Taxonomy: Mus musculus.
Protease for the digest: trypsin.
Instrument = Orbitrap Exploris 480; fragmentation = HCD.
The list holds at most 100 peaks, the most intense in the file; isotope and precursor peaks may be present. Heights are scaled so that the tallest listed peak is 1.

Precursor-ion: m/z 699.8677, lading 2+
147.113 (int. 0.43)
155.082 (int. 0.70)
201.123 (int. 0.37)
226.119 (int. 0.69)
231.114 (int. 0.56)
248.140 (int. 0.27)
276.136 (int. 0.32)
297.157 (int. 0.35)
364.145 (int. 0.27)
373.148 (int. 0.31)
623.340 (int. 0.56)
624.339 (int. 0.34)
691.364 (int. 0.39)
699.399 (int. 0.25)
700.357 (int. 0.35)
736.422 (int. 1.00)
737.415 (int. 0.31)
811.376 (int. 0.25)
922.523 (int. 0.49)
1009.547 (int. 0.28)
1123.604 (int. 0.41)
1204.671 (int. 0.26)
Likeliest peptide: QFNSSVLSFEIK
Conf.: 0.99
Alternatives: n/a
Formula: C64H99N15O20
Monoisotopic mass: 1397.7191 Da
Precursor mass error: +1.3 ppm
Share of listed intensity explained: 57%
Bonds covered: 6 of 11
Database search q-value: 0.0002
From protein: TRAF-interacting protein with FHA domain-containing protein A (Tifa, Q793I8)
Organism: Mus musculus
Observed mass: 1397.721 Da
Annotated peaks: y1 = 147.113 | internal LS = 201.123 | a2 = 248.140 | b2 = 276.136 | b3-NH3 = 373.148 | y5 = 623.340 | y5 13C = 624.339 | precursor-NH3 2+ = 691.364 | y6 = 736.422 | y8 = 922.523 | y9 = 1009.547 | y10 = 1123.604